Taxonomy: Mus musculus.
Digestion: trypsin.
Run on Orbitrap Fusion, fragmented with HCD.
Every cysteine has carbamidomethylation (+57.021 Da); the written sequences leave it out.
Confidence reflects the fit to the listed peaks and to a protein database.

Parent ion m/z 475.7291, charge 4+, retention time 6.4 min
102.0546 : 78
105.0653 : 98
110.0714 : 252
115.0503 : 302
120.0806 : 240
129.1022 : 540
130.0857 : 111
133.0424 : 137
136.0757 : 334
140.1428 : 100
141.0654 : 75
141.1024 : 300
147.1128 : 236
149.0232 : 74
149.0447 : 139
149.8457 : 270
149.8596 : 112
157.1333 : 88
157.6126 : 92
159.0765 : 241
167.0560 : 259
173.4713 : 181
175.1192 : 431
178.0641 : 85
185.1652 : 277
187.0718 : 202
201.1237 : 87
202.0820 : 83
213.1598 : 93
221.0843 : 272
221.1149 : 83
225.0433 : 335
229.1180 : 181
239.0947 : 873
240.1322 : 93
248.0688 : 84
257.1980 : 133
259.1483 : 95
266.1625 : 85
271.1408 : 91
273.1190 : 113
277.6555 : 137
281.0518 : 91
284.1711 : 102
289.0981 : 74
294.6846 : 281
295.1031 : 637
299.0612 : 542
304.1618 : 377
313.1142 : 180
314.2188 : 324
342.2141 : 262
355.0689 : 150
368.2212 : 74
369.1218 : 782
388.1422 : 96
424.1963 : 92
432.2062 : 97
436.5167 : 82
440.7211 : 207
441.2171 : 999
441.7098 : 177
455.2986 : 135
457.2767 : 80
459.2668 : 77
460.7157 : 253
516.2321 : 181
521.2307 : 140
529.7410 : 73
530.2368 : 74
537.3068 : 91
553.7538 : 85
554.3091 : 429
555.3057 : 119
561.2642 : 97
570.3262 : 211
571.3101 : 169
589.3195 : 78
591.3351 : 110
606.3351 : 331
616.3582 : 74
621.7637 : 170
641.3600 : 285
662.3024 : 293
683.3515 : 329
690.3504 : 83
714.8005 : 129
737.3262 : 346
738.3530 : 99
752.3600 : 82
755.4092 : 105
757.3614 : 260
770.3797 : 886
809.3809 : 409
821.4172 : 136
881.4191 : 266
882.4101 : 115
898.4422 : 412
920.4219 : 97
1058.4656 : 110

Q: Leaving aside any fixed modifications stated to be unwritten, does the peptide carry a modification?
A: Affirmative: a diglycine remnant of ubiquitin on K1.

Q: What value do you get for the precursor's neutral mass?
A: Taking the proton mass 1.00728 off the m/z and then multiplying by 4 gives 1898.887 Da.

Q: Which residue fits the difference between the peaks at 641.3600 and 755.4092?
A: The difference is 114.0492, which corresponds to asparagine (N), residue mass 114.0429.

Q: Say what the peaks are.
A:
175.1192 y1
304.1618 y2
441.2171 y3
221.1149 y3²⁺
554.3091 y4
277.6555 y4²⁺
683.3515 y5
770.3797 y6
898.4422 y7
1058.4656 y8
529.7410 y8²⁺
342.2141 b2
455.2986 b3
570.3262 b4
641.3600 b5
755.4092 b6
424.1963 y3-NH3
752.3600 y6-H2O
881.4191 y7-NH3
440.7211 y7-H2O²⁺
521.2307 y8-NH3²⁺
621.7637 y10-NH3²⁺
714.8005 y12-NH3²⁺
314.2188 a2
273.1190 internal ANS
102.0546 imm. E
110.0714 imm. H
133.0424 imm. C(cam)

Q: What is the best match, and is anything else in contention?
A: K(+114.04)VLDANSCQSELHER - very strong

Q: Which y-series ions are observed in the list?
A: y1, y2, y3, y4, y5, y6, y7 and y8.

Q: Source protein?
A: Serine/threonine-protein kinase MARK2 (Mark2, Q05512), residues 704 to 718.